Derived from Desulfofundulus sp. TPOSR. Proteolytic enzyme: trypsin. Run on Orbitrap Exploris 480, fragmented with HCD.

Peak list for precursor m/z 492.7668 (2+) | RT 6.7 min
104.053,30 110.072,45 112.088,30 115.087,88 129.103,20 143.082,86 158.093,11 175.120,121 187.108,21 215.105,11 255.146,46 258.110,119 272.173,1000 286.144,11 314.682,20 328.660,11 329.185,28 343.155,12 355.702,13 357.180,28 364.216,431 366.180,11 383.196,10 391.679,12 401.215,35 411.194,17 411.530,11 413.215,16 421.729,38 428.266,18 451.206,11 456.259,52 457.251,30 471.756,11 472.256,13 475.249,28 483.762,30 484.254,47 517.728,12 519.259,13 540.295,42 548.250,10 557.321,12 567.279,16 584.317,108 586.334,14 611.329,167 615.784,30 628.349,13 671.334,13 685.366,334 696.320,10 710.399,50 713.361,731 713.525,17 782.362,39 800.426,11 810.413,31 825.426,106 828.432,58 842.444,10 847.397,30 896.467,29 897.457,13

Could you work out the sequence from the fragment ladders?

Precursor record: m/z 492.7668 | charge 2+ | neutral mass 983.519 Da.

y series, C-terminal residue first, counted from water plus a proton (19.018):
y1 175.120: +156.102 = R
y2 272.173: +97.053 = P
y3 401.215: +129.042 = E
y4 557.321: +156.106 = R
y5 628.349: +71.028 = A
y7 842.444: +214.095 = a gap that may be D + V (this step gives no order)
From the final y ion to the whole peptide (MH+): 142.08 = a gap consistent with A + A

Reading from the N-terminal end, the b series starts at a proton (1.007):
b2 143.082: +142.075 = a gap consistent with A + A
b3 258.110: +115.028 = D
b4 357.180: +99.070 = V
b6 584.317: +227.137 = a gap that may be A + R, or L/I + N, or Q + V (this step gives no order)
b7 713.361: +129.044 = E
b8 810.413: +97.052 = P
Going from the last b ion to the whole peptide (MH+ minus water): 156.10 = R

Result: [gap 142.075]DVAREPR, incomplete where a mass is shown.

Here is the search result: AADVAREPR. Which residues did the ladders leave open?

142.075: AA, 142.074 by calculation
Its calculated mass is 983.515 Da, and the precursor gives 983.519.

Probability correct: 99%
Peak assignments:
- 112.09: Imm-R-NH3
- 115.09: a2
- 143.08: b2
- 158.09: y1-NH3
- 175.12: y1
- 187.11: internal-DV-CO
- 215.11: internal-DV
- 255.15: y2-NH3
- 258.11: b3
- 272.17: y2
- 314.68: y5++
- 329.19: a4
- 355.70: y6-NH3++
- 357.18: b4
- 364.22: y6++
- 401.22: y3
- 413.22: y7-NH3++
- 421.73: y7++
- 456.26: internal-VARE
- 457.25: y8++
- 483.76: p-H2O++
- 484.25: p-NH3++
- 540.30: y4-NH3
- 557.32: y4
- 584.32: b6
- 611.33: y5-NH3
- 628.35: y5
- 685.37: a7
- 710.40: y6-NH3
- 713.36: b7
- 810.41: b8
- 825.43: y7-NH3
- 842.44: y7
- 896.47: y8-NH3